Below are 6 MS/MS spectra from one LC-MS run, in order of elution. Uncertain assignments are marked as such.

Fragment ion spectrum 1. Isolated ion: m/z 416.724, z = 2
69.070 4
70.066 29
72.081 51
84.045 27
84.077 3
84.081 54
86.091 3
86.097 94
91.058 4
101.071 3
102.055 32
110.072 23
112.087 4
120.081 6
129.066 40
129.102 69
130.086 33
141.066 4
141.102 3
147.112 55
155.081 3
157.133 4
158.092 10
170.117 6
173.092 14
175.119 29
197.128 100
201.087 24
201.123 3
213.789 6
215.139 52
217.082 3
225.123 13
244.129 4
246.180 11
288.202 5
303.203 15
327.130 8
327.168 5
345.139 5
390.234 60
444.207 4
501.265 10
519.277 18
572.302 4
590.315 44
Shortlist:
  EIAESGVK 50%
  ELAESGVK 50%
Peak labels (top candidate):
69.070 4 unknown
70.066 29 unknown
72.081 51 imm(V)
84.045 27 imm(E-18)
84.077 3 unknown
84.081 54 imm(K-17)
86.091 3 unknown
86.097 94 imm(L/I)
91.058 4 unknown
101.071 3 unknown
102.055 32 a1
110.072 23 unknown
112.087 4 unknown
120.081 6 unknown
129.066 40 unknown
129.102 69 y1-18
130.086 33 y1-17
141.066 4 unknown
141.102 3 unknown
147.112 55 y1
155.081 3 unknown
157.133 4 unknown
158.092 10 unknown
170.117 6 unknown
173.092 14 internal-AE-28
175.119 29 unknown
197.128 100 unknown
201.087 24 internal-AE
201.123 3 unknown
213.789 6 unknown
215.139 52 a2
217.082 3 internal-ES
225.123 13 b2-18
244.129 4 internal-SGV
246.180 11 y2
288.202 5 unknown
303.203 15 y3
327.130 8 unknown
327.168 5 unknown
345.139 5 internal-AESG
390.234 60 y4
444.207 4 unknown
501.265 10 y5-18
519.277 18 y5
572.302 4 y6-18
590.315 44 y6

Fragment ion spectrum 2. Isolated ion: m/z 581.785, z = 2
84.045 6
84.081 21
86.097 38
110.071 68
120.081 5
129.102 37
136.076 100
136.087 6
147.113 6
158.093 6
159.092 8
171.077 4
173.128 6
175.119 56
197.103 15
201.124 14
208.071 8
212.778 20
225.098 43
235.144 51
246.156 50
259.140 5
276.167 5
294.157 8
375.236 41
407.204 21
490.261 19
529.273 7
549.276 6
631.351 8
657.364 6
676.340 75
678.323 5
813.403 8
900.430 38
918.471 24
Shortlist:
  YVSHWDVTR 99%
Mods: none; From protein: Dihydrofolate reductase (HYPDE_31568, N0B4S4)
Peak labels:
84.045 6 unknown
84.081 21 unknown
86.097 38 unknown
110.071 68 imm(H)
120.081 5 unknown
129.102 37 unknown
136.076 100 imm(Y)
136.087 6 unknown
147.113 6 unknown
158.093 6 y1-17
159.092 8 imm(W)
171.077 4 unknown
173.128 6 internal-VT-28
175.119 56 y1
197.103 15 internal-SH-28
201.124 14 internal-VT
208.071 8 unknown
212.778 20 unknown
225.098 43 internal-SH
235.144 51 a2
246.156 50 unknown
259.140 5 y2-17
276.167 5 y2
294.157 8 unknown
375.236 41 y3
407.204 21 y6^2
490.261 19 y4
529.273 7 unknown
549.276 6 unknown
631.351 8 unknown
657.364 6 unknown
676.340 75 y5
678.323 5 unknown
813.403 8 y6
900.430 38 y7
918.471 24 unknown

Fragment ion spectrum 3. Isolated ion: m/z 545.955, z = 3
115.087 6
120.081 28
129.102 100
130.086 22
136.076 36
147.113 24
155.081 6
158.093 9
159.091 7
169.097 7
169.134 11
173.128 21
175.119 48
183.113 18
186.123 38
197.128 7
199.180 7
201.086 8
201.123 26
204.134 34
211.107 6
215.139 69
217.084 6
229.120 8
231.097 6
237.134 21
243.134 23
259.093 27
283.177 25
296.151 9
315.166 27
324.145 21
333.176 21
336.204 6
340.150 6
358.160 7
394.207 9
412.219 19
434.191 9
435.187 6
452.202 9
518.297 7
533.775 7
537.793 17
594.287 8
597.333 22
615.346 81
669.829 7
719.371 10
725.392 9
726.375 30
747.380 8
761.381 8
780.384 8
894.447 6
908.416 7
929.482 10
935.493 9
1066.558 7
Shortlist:
  IEEVVHWQPGKEGK 99%
Mods: none; From protein: 4a-hydroxytetrahydrobiopterin dehydratase (SAMN04488557_3873, A0A1I7NW31)
Peak labels:
115.087 6 unknown
120.081 28 unknown
129.102 100 y1-18
130.086 22 y1-17
136.076 36 unknown
147.113 24 y1
155.081 6 unknown
158.093 9 unknown
159.091 7 imm(W)
169.097 7 unknown
169.134 11 unknown
173.128 21 unknown
175.119 48 unknown
183.113 18 unknown
186.123 38 y2-18
197.128 7 unknown
199.180 7 unknown
201.086 8 unknown
201.123 26 unknown
204.134 34 y2
211.107 6 unknown
215.139 69 a2
217.084 6 unknown
229.120 8 unknown
231.097 6 unknown
237.134 21 unknown
243.134 23 b2
259.093 27 unknown
283.177 25 internal-PGK
296.151 9 unknown
315.166 27 y3-18
324.145 21 unknown
333.176 21 y3
336.204 6 internal-VVH
340.150 6 internal-EEV-18
358.160 7 internal-EEV
394.207 9 unknown
412.219 19 internal-PGKE
434.191 9 unknown
435.187 6 unknown
452.202 9 internal-HWQ
518.297 7 y5
533.775 7 y9^2
537.793 17 unknown
594.287 8 unknown
597.333 22 y6-18
615.346 81 y6
669.829 7 unknown
719.371 10 unknown
725.392 9 y7-18
726.375 30 y7-17
747.380 8 unknown
761.381 8 unknown
780.384 8 unknown
894.447 6 unknown
908.416 7 unknown
929.482 10 y8
935.493 9 unknown
1066.558 7 unknown

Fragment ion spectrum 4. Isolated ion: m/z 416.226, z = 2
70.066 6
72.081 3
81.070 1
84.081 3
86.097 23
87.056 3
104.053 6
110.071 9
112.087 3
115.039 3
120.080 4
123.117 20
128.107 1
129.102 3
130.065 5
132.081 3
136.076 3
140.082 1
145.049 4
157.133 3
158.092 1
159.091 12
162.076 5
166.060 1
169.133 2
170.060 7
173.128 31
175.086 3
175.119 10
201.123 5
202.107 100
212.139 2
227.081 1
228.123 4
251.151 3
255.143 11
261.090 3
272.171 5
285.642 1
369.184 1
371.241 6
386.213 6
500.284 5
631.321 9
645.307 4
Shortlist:
  SLMEVPR 80%
  none of these 20%
Peak labels:
70.066 6 imm(P)
72.081 3 imm(V)
81.070 1 unknown
84.081 3 unknown
86.097 23 imm(L/I)
87.056 3 unknown
104.053 6 imm(M)
110.071 9 unknown
112.087 3 imm(R-17)
115.039 3 unknown
120.080 4 unknown
123.117 20 unknown
128.107 1 unknown
129.102 3 unknown
130.065 5 unknown
132.081 3 unknown
136.076 3 unknown
140.082 1 unknown
145.049 4 unknown
157.133 3 unknown
158.092 1 y1-17
159.091 12 unknown
162.076 5 unknown
166.060 1 unknown
169.133 2 unknown
170.060 7 unknown
173.128 31 a2
175.086 3 unknown
175.119 10 y1
201.123 5 b2
202.107 100 unknown
212.139 2 unknown
227.081 1 unknown
228.123 4 unknown
251.151 3 unknown
255.143 11 y2-17
261.090 3 unknown
272.171 5 y2
285.642 1 unknown
369.184 1 unknown
371.241 6 y3
386.213 6 unknown
500.284 5 y4
631.321 9 y5
645.307 4 unknown

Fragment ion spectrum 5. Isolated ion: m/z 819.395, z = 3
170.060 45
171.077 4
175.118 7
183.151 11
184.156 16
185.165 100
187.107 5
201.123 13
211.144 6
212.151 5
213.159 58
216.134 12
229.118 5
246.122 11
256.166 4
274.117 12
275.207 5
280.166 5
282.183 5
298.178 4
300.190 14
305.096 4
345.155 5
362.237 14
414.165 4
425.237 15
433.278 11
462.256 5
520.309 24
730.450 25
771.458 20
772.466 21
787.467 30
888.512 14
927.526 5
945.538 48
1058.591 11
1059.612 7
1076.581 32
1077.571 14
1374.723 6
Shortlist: unassigned

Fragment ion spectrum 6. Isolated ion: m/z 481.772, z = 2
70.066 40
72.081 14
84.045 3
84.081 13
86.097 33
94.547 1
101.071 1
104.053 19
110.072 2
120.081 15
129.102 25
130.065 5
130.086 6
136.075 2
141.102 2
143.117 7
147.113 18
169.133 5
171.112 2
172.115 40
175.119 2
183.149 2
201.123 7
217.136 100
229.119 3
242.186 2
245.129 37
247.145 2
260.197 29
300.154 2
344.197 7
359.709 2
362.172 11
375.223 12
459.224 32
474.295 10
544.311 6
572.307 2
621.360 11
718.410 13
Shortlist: none found

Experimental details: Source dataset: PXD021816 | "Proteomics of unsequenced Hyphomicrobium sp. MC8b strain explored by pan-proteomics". Organism(s): Hyphomicrobium sp. MC8b. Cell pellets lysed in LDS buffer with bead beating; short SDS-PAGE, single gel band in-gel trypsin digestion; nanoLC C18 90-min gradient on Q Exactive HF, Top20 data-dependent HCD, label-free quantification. Recorded for this sample: strain: MC8b; material: cells; medium: mineral minimal medium; time: exponential phase; genome: PRJEB40967. The peptides result from digestion with trypsin. What were the spectra measured on? Q Exactive HF.